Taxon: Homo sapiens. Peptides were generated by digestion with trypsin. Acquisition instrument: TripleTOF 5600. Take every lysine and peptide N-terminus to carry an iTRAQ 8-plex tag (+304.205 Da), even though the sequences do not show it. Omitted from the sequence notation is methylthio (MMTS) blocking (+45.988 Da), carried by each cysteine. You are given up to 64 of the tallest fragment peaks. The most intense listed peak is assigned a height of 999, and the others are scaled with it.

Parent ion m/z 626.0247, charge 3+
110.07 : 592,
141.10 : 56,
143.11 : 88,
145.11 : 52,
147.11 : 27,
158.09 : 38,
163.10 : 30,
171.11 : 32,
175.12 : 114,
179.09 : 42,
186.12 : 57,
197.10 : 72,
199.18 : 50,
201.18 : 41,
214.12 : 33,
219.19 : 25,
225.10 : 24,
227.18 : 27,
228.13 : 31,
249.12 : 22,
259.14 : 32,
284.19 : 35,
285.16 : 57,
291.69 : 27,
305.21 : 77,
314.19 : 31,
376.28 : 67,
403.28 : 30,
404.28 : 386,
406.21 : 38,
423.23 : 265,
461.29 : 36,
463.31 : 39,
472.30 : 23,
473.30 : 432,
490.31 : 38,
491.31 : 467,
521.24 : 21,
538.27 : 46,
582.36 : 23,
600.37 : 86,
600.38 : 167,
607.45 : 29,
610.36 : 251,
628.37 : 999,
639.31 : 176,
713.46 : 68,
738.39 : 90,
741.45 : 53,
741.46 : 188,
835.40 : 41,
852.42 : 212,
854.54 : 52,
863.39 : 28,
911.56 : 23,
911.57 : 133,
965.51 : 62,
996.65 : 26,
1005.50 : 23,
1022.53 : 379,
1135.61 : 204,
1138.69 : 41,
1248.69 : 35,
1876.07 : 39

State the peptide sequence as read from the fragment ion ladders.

In neutral form, the 3+ precursor at m/z 626.0247 has a mass of 1875.052 Da.

y ions: C-terminus first, starting mass water plus a proton (19.018):
y1 175.12: +156.10 = R
y3 423.23: +248.11 = a gap, perhaps F + T
y4 538.27: +115.04 = D
y5 639.31: +101.04 = T
y6 738.39: +99.08 = V
y7 852.42: +114.03 = N
y8 965.51: +113.09 = L/I
y9 1022.53: +57.02 = G
y10 1135.61: +113.08 = L/I
y11 1248.69: +113.08 = L/I
From the last y ion up to MH+: 627.37 = unidentified residues

From a start of one proton (1.007), the b ions read from the N-terminal end:
b1 404.28: +403.27 = V with the terminal +304.21
b2 491.31: +87.03 = S
b3 628.37: +137.06 = H
b4 741.46: +113.09 = L/I
b5 854.54: +113.08 = L/I
b6 911.56: +57.02 = G
b8 1138.69: +227.13 = a gap, perhaps A + R, or L/I + N, or Q + V

Putting the steps together: VSHLLGLNVTD{248.11}R. This is not a full sequence. Any L could be I.

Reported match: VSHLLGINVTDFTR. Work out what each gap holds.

248.11 Da is FT, whose residues add up to 248.116.
The peptide's calculated mass is 1875.052 Da.

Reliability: very strong, 99%
Annotation: 628.37: b3, 110.07: H immonium, 491.31: b2, 473.30: b2-H2O, 404.28: b1, 1022.53: y9, 423.23: y3, 610.36: b3-H2O, 852.42: y7, 1135.61: y10, 741.46: b4, 639.31: y5, 600.38: a3, 175.12: y1, 738.39: y6, 197.10: internal-SH-CO, 713.46: a4, 376.28: a1, 965.51: y8, 285.16: internal-GIN, 854.54: b5, 199.18: internal-LL-CO, 538.27: y4, 1138.69: b8, 835.40: y7-NH3, 463.31: a2, 1876.07: precursor, 158.09: y1-NH3, 406.21: y3-NH3, 1248.69: y11, 259.14: y2-NH3, 171.11: internal-LG, 228.13: internal-IN, 227.18: internal-LL, 225.10: internal-SH, 911.56: b6, 1005.50: y9-NH3, 249.12: internal-FT, 521.24: y4-NH3